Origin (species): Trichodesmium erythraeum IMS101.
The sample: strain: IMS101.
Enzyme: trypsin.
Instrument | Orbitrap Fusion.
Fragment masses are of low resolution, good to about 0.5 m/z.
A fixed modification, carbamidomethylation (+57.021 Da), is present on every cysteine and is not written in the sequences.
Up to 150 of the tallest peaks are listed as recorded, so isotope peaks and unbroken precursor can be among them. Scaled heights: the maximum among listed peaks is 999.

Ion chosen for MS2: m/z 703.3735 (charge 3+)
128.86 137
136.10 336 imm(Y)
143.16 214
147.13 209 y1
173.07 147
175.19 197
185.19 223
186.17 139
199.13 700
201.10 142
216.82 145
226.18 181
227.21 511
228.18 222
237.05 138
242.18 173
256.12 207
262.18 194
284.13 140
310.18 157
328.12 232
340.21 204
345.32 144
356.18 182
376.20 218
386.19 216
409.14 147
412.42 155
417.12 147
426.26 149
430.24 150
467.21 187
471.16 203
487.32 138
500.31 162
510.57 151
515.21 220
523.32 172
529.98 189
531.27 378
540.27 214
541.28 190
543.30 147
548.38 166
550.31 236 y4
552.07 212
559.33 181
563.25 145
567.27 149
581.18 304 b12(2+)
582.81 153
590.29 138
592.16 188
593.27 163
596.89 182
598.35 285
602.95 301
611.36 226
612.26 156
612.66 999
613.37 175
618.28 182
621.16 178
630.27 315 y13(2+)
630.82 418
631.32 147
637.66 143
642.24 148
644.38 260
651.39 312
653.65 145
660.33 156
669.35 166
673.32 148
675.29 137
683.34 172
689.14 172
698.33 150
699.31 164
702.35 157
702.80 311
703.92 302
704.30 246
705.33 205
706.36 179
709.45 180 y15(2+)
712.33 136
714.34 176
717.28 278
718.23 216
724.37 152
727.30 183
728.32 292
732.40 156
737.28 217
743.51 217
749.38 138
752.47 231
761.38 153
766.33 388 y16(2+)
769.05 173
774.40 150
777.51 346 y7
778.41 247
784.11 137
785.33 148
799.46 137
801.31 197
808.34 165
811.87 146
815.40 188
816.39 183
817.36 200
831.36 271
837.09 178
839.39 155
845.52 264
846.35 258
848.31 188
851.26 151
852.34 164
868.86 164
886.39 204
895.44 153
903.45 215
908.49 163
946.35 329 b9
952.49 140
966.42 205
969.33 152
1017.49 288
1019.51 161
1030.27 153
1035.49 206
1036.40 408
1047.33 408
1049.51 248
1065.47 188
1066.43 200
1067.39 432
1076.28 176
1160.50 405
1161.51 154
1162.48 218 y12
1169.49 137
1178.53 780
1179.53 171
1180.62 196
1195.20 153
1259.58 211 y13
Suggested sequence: ETYLALGTPGASVAAGVQKM[Oxidation]K
Posterior probability: 0.90
Other possibilities: -
Molecular formula: C92H154N24O30S; Mass error: +0.2 ppm; Matched intensity: 10%; Bond coverage: 8 of 20; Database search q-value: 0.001; Taxon: Trichodesmium erythraeum; Observed mass: 2107.099 Da